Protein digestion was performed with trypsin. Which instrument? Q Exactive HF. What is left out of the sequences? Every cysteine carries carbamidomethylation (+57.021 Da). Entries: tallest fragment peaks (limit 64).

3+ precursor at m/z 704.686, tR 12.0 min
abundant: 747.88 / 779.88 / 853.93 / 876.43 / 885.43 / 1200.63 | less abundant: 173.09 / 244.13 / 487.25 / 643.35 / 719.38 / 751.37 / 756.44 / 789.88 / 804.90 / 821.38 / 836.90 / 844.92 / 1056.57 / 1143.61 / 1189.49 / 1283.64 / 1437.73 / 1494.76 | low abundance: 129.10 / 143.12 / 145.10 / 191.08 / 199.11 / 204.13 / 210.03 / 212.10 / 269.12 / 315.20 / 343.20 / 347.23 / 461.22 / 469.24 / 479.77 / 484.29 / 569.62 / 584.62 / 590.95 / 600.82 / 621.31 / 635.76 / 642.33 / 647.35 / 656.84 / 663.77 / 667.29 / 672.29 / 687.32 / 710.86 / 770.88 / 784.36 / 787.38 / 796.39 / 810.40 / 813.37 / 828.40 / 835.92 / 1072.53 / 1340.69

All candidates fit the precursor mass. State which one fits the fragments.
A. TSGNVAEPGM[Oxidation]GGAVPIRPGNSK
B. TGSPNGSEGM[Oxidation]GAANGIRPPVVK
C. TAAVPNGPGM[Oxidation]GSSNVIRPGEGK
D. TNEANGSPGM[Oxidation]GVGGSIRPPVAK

Choice C, TAAVPNGPGM[Oxidation]GSSNVIRPGEGK. Count of matched b and y ions: 2 for A, 0 for B, 15 for C and 0 for D.

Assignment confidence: high
Fragment annotation: 129.10 (y(1)-H2O); 145.10 (a(2)); 173.09 (b(2)); 204.13 (y(2)); 212.10 (internal-PN); 244.13 (b(3)); 269.12 (internal-PNG); 315.20 (a(4)); 343.20 (b(4)); 469.24 (y(5)-H2O); 487.25 (y(5)); 600.82 (y(12) 2+); 643.35 (y(6)); 719.38 (y(15)-CH4SO 2+); 747.88 (y(16)-CH4SO 2+); 751.37 (y(15) 2+); 756.44 (y(7)); 770.88 (y(16)-H2O 2+); 779.88 (y(16) 2+); 804.90 (b(17)-NH3 2+); 828.40 (y(17)-NH3 2+); 836.90 (y(17) 2+); 876.43 (y(18)-H2O 2+); 885.43 (y(18) 2+); 1056.57 (y(10)); 1143.61 (y(11)); 1200.63 (y(12)); 1340.69 (y(14)-CH4SO); 1494.76 (y(16)-CH4SO)